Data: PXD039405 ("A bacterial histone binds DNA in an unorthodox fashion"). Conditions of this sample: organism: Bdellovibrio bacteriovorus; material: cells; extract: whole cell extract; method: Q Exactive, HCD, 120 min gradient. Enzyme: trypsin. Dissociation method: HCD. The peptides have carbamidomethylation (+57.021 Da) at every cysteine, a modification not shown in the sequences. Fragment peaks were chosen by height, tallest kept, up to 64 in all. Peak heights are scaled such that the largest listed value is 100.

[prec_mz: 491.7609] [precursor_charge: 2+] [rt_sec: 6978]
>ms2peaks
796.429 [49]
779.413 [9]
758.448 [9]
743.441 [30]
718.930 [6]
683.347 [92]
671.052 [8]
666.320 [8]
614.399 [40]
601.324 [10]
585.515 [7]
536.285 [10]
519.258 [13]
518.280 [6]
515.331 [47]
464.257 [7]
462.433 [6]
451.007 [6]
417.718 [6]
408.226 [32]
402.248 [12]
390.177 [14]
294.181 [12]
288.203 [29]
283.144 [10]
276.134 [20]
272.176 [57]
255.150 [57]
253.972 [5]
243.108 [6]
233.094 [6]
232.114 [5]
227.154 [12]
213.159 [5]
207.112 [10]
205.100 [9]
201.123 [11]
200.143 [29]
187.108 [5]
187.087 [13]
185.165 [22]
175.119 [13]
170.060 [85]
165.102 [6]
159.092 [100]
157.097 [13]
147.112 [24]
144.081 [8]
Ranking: {"WLFQNFK": "very strong"}
Mods: none | Mass error: +0.0 ppm | Matched intensity: 45% | Bond coverage: 6 of 6 | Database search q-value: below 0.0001 | Species: Bdellovibrio bacteriovorus | Neutral mass: 981.507 Da | Order not fixed by the main ion series: none
Fragment annotation: y1 (147.112) | imm(W) (159.092) | int QN (243.108) | a2 (272.176) | int FQ (276.134) | y2 (294.181) | int FQN (390.177) | y3 (408.226) | y4-NH3 (519.258) | y4 (536.285) | y5-NH3 (666.320) | y5 (683.347) | y6-NH3 (779.413) | y6 (796.429)